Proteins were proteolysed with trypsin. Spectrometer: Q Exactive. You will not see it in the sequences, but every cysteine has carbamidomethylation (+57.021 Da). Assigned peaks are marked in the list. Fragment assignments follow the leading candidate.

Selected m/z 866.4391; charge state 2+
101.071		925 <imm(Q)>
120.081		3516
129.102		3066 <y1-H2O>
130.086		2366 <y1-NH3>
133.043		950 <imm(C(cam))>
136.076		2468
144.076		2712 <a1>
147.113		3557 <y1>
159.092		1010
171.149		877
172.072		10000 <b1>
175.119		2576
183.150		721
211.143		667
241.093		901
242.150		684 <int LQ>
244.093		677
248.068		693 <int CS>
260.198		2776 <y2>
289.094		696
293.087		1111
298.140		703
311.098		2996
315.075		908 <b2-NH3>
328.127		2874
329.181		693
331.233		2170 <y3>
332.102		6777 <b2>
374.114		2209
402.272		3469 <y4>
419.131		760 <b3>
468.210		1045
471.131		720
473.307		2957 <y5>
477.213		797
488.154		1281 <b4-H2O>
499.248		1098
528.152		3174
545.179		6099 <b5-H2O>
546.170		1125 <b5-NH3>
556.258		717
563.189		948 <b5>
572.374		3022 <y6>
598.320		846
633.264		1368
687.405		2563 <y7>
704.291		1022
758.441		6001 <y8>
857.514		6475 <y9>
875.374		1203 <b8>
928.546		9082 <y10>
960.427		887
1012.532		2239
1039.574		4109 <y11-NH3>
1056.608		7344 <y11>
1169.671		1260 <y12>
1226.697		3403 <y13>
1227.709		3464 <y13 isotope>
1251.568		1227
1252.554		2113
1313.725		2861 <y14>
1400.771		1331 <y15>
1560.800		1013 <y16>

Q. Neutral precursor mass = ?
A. 1730.864 Da, calculated as (m/z − 1.00728) × 2.

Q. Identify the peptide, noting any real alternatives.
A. (carb)-QCSSGLQAVADVAAAIK
P(correct): 0.90

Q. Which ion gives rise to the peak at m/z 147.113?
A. The peak at m/z 147.113 is y1: the last residue (K), charge 1+.

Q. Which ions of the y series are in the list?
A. y1, y2, y3, y4, y5, y6, y7, y8, y9, y10, y11, y12, y13, y14, y15 and y16.